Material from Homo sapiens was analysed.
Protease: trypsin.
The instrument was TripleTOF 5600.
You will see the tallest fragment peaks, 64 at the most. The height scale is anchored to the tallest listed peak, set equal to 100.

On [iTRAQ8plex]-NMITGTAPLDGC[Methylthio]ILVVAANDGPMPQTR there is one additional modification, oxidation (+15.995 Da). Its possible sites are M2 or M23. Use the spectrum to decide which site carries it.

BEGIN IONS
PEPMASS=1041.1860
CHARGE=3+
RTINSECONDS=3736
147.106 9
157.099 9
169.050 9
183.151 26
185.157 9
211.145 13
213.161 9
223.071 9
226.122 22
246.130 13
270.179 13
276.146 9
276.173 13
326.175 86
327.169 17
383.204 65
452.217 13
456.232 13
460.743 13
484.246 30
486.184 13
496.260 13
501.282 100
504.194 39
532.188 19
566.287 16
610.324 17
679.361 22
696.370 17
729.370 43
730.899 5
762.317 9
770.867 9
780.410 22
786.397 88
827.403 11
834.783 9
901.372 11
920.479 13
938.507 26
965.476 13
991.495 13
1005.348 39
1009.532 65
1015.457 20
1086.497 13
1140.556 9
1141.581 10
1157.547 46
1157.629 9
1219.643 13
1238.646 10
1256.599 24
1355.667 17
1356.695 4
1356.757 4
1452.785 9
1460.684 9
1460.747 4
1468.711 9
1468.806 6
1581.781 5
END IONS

It is M2, and not M23, that fits y7 at 786.397, b7 at 1009.532 and y11 at 1157.547. Modification site M2, peptide [iTRAQ8plex]-NM[Oxidation]ITGTAPLDGC[Methylthio]ILVVAANDGPMPQTR.

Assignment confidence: 99%
Matched peaks: 501.28 y4, 786.40 y7, 1009.53 b7, 1157.55 y11, 729.37 y6, 484.25 y4-NH3, 938.51 b6, 1256.60 y12, 780.41 b4, 1015.46 y9, 532.19 int. PLDGC[Methylthio], 1355.67 y13, 566.29 b2, 211.15 int. PL, 270.18 int. VVA, 920.48 b6-H2O, 1086.50 y10, 1219.64 b9, 213.16 int. LV